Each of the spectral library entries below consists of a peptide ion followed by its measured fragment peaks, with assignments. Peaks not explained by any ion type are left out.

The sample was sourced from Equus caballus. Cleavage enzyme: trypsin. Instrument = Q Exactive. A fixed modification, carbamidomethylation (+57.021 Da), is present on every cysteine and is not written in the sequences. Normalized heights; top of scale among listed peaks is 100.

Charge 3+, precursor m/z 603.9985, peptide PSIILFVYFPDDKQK
1286.632 [4] "y10"
1139.564 [3] "y9"
1040.502 [15] "y8"
877.441 [20] "y7"
770.479 [15] "b7"
752.468 [4] "b7-H2O"
742.482 [2] "a7"
730.371 [70] "y6"
712.360 [4] "y6-H2O"
671.411 [27] "b6"
653.401 [8] "b6-H2O"
643.415 [6] "a6"
633.318 [7] "y5"
584.266 [10] "PDDKQ internal"
524.343 [19] "b5"
518.293 [10] "y4"
506.332 [6] "b5-H2O"
496.347 [2] "a5"
473.311 [4] "ILFV internal"
456.208 [14] "PDDK internal"
439.224 [9] "y7^2"
411.259 [16] "b4"
410.207 [2] "FVY internal"
403.265 [9] "y3"
393.249 [2] "b4-H2O"
383.263 [6] "a4"
374.243 [5] "ILF internal"
365.689 [21] "y6^2"
360.227 [4] "LFV internal"
356.684 [2] "y6-H2O^2"
328.113 [6] "PDD internal"
314.206 [3] "SII internal"
311.137 [2] "YF internal"
298.176 [18] "b3"
283.143 [9] "YF-CO internal"
280.165 [16] "b3-H2O"
275.171 [4] "y2"
263.138 [3] "VY internal"
261.159 [6] "LF internal"
258.144 [4] "y2-NH3"
257.160 [5] "y2-H2O"
247.143 [3] "FV internal"
244.129 [4] "DK internal"
235.143 [3] "VY-CO internal"
227.174 [9] "II internal"
219.149 [2] "FV-CO internal"
213.086 [3] "PD internal"
201.123 [4] "SI internal"
199.180 [4] "II-CO internal"
185.092 [14] "b2"
167.081 [7] "b2-H2O"
157.097 [8] "a2"
147.113 [2] "y1"
136.076 [89] "imm(Y)"
129.102 [8] "y1-H2O"
120.081 [100] "imm(F)"
Confidence: 0.99

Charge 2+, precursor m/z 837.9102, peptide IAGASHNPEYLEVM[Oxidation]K
1381.657 [18] "b13"
1282.605 [42] "b12"
1275.590 [6] "y10"
1153.556 [23] "b11"
1138.528 [8] "y9"
1074.539 [10] "y9-CH4SO"
1040.474 [28] "b10"
1024.500 [46] "y8"
960.498 [37] "y8-CH4SO"
877.411 [19] "b9"
860.390 [5] "b9-NH3"
828.903 [6] "prec-H2O^2"
805.910 [100] "prec-CH4SO^2"
798.399 [8] "y6"
745.845 [26] "y13^2"
681.813 [5] "y11^2"
651.319 [78] "b7"
649.822 [8] "y11-CH4SO^2"
641.804 [23] "b12^2"
633.307 [17] "b7-H2O"
632.291 [8] "PEYLE internal"
537.276 [24] "b6"
522.258 [7] "y4"
520.742 [20] "b10^2"
519.266 [6] "b6-H2O"
509.282 [21] "a6"
458.259 [8] "y4-CH4SO"
406.195 [6] "EYL internal"
393.215 [30] "y3"
339.140 [6] "SHN internal"
329.217 [8] "y3-CH4SO"
294.147 [62] "y2"
276.137 [10] "y2-H2O"
252.108 [10] "HN internal"
242.149 [21] "b3"
230.149 [33] "y2-CH4SO"
225.097 [17] "SH internal"
185.128 [7] "b2"
157.133 [8] "a2"
147.112 [30] "y1"
130.086 [8] "y1-NH3"
129.102 [29] "y1-H2O"
110.072 [17] "imm(H)"
Confidence: 0.99

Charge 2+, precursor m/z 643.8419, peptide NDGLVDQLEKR
1057.604 [24] "y9"
1000.578 [16] "y8"
887.495 [100] "y7"
788.427 [79] "y6"
673.401 [39] "y5"
656.372 [4] "y5-NH3"
635.828 [8] "prec-NH3^2 iso1"
635.326 [6] "prec-NH3^2"
586.818 [5] "y10^2"
545.340 [13] "y4"
529.304 [42] "y9^2"
444.252 [6] "y7^2"
432.255 [4] "y3"
400.182 [25] "b4"
385.208 [4] "DGLV internal"
372.188 [14] "a4"
303.214 [32] "y2"
287.099 [74] "b3"
286.140 [7] "DGL internal"
269.088 [6] "b3-H2O"
230.077 [97] "b2"
213.050 [6] "b2-NH3"
202.083 [17] "a2"
175.119 [35] "y1"
171.113 [6] "GL internal"
143.118 [6] "GL-CO internal"
Confidence: 0.99

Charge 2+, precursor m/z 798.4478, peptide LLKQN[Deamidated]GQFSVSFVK
1241.618 [13] "y11"
1224.594 [11] "y11-NH3"
1113.557 [24] "y10"
998.534 [12] "y9"
813.447 [3] "y7"
790.432 [3] "prec-NH3^2 iso1"
789.930 [2] "prec-NH3^2"
741.901 [10] "y13^2"
685.860 [27] "y12^2 iso1"
685.358 [27] "y12^2"
666.380 [3] "y6"
598.354 [3] "b5"
483.328 [11] "b4"
480.280 [14] "y4"
393.249 [2] "y3"
372.187 [2] "KQN[Deamidated] internal"
370.243 [2] "LKQ internal"
257.160 [2] "KQ internal"
246.180 [10] "y2"
242.186 [9] "LK internal"
227.175 [3] "b2"
199.180 [17] "a2"
147.113 [16] "y1"
130.086 [3] "y1-NH3"
129.102 [100] "y1-H2O"
120.081 [17] "imm(F)"
101.108 [2] "imm(K)"
101.071 [6] "imm(Q)"
Confidence: 0.90